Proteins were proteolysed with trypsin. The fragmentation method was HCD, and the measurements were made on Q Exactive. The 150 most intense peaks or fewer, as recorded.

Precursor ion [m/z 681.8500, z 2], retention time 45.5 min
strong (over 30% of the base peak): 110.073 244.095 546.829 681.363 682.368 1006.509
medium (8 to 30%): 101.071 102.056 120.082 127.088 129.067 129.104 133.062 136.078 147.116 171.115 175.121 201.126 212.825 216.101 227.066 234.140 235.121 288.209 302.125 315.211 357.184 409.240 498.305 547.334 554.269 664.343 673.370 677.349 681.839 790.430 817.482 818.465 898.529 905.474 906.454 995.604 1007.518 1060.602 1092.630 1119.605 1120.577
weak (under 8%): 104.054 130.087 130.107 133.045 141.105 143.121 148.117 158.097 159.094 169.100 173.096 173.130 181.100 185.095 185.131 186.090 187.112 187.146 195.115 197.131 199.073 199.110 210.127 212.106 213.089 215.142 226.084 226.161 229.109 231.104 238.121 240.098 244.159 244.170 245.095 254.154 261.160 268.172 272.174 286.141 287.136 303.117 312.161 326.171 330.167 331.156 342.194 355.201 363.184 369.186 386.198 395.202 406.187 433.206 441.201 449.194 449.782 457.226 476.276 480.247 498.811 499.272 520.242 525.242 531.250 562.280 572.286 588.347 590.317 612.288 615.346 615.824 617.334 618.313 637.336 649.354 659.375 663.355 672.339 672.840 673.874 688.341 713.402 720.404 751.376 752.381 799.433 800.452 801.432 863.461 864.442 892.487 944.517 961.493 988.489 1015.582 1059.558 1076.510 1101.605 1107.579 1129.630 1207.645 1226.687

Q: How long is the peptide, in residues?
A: The peptide has 12 residues.

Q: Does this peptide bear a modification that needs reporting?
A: Negative.

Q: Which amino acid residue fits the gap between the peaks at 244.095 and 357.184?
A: The peaks are 113.089 apart, matching leucine or isoleucine (L/I) with residue mass 113.084.

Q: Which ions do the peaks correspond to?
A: [(147.116, "y1"), (476.276, "y4"), (590.317, "y5"), (677.349, "y6"), (790.430, "y7"), (905.474, "y8"), (1006.509, "y9"), (1119.605, "y10"), (244.095, "b2"), (357.184, "b3"), (129.104, "y1-H2O"), (130.087, "y1-NH3"), (988.489, "y9-H2O"), (1101.605, "y10-H2O"), (615.824, "y11-NH3++"), (226.084, "b2-H2O"), (227.066, "b2-NH3"), (441.201, "b4-NH3"), (216.101, "a2"), (312.161, "int. LTD-H2O"), (330.167, "int. LTD"), (101.071, "immonium Q"), (102.056, "immonium E"), (130.107, "y1-H2O isotope"), (148.117, "y1 isotope"), (1007.518, "y9 isotope")]

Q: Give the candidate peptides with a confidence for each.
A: DQLTDLSNSLEK
Chance of being right: 99%
Not ruled out: n/a

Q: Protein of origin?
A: Golgin subfamily B member 1 (GOLGB1, Q14789), residues 2319 to 2330.

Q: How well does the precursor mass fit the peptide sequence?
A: Theory gives m/z 681.8410; the error is then +13.2 ppm.

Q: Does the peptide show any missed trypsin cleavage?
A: Count: 0.

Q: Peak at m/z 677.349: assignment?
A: m/z 677.349, ion y6, the last 6 residues (SNSLEK), charge 1+.